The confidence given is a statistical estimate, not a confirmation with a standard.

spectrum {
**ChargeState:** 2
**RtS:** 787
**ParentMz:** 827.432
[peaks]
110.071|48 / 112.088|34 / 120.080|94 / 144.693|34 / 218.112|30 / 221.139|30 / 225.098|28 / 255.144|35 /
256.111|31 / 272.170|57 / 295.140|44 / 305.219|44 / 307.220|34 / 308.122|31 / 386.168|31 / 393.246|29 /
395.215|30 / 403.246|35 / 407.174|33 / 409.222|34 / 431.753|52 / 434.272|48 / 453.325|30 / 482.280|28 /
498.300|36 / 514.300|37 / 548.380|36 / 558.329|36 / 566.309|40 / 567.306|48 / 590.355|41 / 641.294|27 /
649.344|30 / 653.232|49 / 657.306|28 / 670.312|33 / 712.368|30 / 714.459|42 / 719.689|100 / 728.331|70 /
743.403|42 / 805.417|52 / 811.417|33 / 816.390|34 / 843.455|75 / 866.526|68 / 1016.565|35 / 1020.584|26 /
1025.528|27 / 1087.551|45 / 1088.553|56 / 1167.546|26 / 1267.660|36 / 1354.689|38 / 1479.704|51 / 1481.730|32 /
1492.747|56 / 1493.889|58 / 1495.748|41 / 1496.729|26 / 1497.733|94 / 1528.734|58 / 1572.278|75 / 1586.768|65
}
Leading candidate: [+304.2071]-FDYIFFTGSPR 90%
Modifications: a TMTpro tag on the N-terminus
Share of listed intensity explained: 17%
Bonds covered: 3 of 10
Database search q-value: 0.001
Source protein: Aldehyde dehydrogenase family 3 member B1 (ALDH3B1, P43353)
Protein positions: 181-191
Observed mass: 1652.849 Da
Marked peaks: y2 at 272.170 | y7 at 811.417 | y9 at 1087.551 | b2 at 567.306 | b4 at 843.455 | y2-NH3 at 255.144 | b3-H2O at 712.368 | Imm-F at 120.080 | y9 isotope at 1088.553

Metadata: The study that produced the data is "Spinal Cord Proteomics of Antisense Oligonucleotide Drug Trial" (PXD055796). The sample originates from Homo sapiens. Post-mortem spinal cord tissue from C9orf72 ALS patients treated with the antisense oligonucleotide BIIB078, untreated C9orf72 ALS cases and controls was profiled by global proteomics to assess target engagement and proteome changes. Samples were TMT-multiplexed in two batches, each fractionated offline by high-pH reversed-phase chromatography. Sample details: run type: fraction series; material: spinal cord tissue; extract: high-pH reversed-phase peptide fraction; fraction: 28. The protease here was trypsin. MS instrument: Orbitrap Astral | fragmentation: HCD.